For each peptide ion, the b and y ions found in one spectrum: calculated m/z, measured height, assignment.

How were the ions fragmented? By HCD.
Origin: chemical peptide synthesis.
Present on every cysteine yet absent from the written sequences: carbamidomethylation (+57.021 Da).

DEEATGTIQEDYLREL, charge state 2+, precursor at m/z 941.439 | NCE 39
132.102;2% "y1"
245.077;100% "b2"
374.119;37% "b3"
417.246;20% "y3"
445.157;9% "b4"
530.330;11% "y4"
693.393;49% "y5"
808.420;18% "y6"
937.463;15% "y7"
1065.521;29% "y8"
1178.605;18% "y9"
1279.653;9% "y10"
1336.674;23% "y11"
1437.722;13% "y12"
1508.759;8% "y13"

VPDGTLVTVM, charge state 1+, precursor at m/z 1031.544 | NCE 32
369.177;8% "b4"
470.225;26% "b5"
583.309;100% "b6"
682.377;24% "b7"
783.425;21% "b8"
882.493;9% "b9"

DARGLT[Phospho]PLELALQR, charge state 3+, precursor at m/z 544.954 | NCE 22
175.119;5% "y1"
300.695;20% "y5++"
303.178;16% "y2"
343.172;2% "b3"
365.216;8% "y6++"
396.176;2% "b7++"
416.262;43% "y3"
452.718;20% "b8++"
470.285;25% "y8++"
487.299;72% "y4"
513.278;29% "b5"
517.239;44% "b9++"
560.792;9% "y9++"
573.781;21% "b10++"
600.383;100% "y5"
609.300;13% "b11++"
694.292;10% "b6"
729.425;89% "y6"
791.345;4% "b7"
842.509;5% "y7"
904.429;21% "b8"
1033.471;30% "b9"
1146.555;2% "b10"

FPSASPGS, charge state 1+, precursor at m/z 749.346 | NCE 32
245.128;41% "b2"
260.124;100% "y3"
332.160;27% "b3"
347.156;43% "y4"
403.198;23% "b4"
490.230;89% "b5"
602.278;17% "y7"

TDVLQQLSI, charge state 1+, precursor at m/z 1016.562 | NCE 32
217.082;22% "b2"
219.134;11% "y2"
316.150;100% "b3"
332.218;2% "y3"
429.234;45% "b4"
460.277;5% "y4"
557.293;35% "b5"
588.335;3% "y5"
685.352;34% "b6"
798.436;17% "b7"
885.468;3% "b8"

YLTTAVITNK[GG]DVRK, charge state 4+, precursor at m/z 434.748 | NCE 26
147.113;3% "y1"
201.645;3% "y3++"
277.155;26% "b2"
378.202;5% "b3"
380.227;3% "y5++"
402.282;9% "y3"
437.249;9% "y6++"
453.597;3% "y11+++"
479.250;4% "b4"
487.279;9% "y12+++"
487.773;38% "y7++"
517.309;2% "y4"
544.315;50% "y8++"
550.287;9% "b5"
593.849;42% "y9++"
629.367;100% "y10++"
649.356;2% "b6"
679.891;42% "y11++"
730.415;15% "y12++"
759.447;7% "y5"
873.490;5% "y6"
974.538;7% "y7"
1087.622;2% "y8"

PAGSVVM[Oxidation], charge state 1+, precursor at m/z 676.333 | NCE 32
166.053;68% "y1"
169.097;27% "b2"
226.119;66% "b3"
265.122;31% "y2"
313.151;88% "b4"
412.219;100% "b5"
511.287;48% "b6"

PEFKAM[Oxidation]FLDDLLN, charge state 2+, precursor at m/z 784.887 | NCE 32
133.061;24% "y1"
227.103;19% "b2"
246.145;23% "y2"
374.171;8% "b3"
434.207;3% "b7++"
490.749;8% "b8++"
502.266;7% "b4"
548.263;15% "b9++"
573.303;6% "b5"
589.283;2% "y5"
605.776;100% "b10++"
662.318;17% "b11++"
720.339;9% "b6"
867.407;6% "b7"
980.491;7% "b8"
1095.518;6% "b9"
1210.545;22% "b10"
1323.629;15% "b11"
1436.713;2% "b12"

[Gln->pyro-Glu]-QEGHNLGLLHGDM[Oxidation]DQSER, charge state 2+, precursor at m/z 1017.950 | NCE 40
175.119;25% "y1"
241.082;2% "b2"
304.162;5% "y2"
391.194;6% "y3"
435.162;52% "b4"
519.252;52% "y4"
545.715;1% "y9++"
549.205;100% "b5"
634.279;22% "y5"
662.289;24% "b6"
719.311;43% "b7"
781.315;3% "y6"
832.395;16% "b8"
945.479;5% "b9"
953.363;3% "y8"
1082.538;1% "b10"
1090.422;3% "y9"
1203.506;1% "y10"
1254.586;1% "b12"
1373.611;1% "y12"

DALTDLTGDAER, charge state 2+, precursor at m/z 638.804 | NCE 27
175.119;6% "y1"
187.071;44% "b2"
300.155;46% "b3"
304.162;3% "y2"
375.199;14% "y3"
401.203;27% "b4"
489.230;5% "y9++"
490.226;7% "y4"
516.230;14% "b5"
545.772;12% "y10++"
547.247;64% "y5"
629.314;11% "b6"
648.295;88% "y6"
730.362;6% "b7"
761.379;41% "y7"
876.406;74% "y8"
977.453;100% "y9"
1090.537;7% "y10"

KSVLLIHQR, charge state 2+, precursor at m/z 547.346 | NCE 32
175.119;16% "y1"
216.134;12% "b2"
277.164;2% "y4++"
303.178;14% "y2"
315.203;10% "b3"
333.706;4% "y5++"
390.248;4% "y6++"
428.287;13% "b4"
439.782;11% "y7++"
440.236;47% "y3"
483.298;12% "y8++"
541.371;13% "b5"
553.320;68% "y4"
654.455;7% "b6"
666.405;89% "y5"
779.489;86% "y6"
791.514;5% "b7"
878.557;55% "y7"
919.572;3% "b8"
965.589;100% "y8"

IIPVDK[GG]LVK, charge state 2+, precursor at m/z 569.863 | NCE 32
147.113;5% "y1"
227.175;10% "b2"
246.181;2% "y2"
359.265;1% "y3"
456.779;100% "y7++"
513.321;1% "y8++"
601.403;5% "y4"
716.430;18% "y5"
815.499;10% "y6"
912.551;57% "y7"